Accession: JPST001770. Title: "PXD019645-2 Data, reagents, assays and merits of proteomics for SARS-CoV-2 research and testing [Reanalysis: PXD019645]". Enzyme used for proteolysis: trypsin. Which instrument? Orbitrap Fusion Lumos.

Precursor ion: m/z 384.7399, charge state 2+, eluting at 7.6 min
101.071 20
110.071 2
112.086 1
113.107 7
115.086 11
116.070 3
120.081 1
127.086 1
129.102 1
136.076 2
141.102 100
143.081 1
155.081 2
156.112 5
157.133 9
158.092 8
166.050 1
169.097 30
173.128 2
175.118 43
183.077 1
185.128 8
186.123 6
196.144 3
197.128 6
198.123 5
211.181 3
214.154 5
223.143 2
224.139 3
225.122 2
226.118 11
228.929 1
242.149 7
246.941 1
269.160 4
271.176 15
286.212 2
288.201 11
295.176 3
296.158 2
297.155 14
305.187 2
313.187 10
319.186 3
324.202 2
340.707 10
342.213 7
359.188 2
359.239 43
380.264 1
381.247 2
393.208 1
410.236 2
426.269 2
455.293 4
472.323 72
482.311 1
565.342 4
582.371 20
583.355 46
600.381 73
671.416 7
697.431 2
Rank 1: PAQLLAR
Probability: 0.45
Next best: PAQALLR (0.20); something else (0.35)
Precursor neutral mass: 767.465 Da
Peak labels, assuming the first: 141.10 a2, 600.38 y5, 472.32 y4, 583.36 y5-NH3, 175.12 y1, 359.24 y3, 169.10 b2, 101.07 Imm-Q, 297.16 b3, 313.19 internal-AQL, 157.13 internal-LA-CO, 158.09 y1-NH3, 185.13 internal-LA, 342.21 y3-NH3, 242.15 internal-QL, 671.42 y6, 214.15 internal-QL-CO, 269.16 a3, 455.29 y4-NH3, 426.27 internal-AQLL, 410.24 b4, 393.21 b4-NH3, 112.09 Imm-R-NH3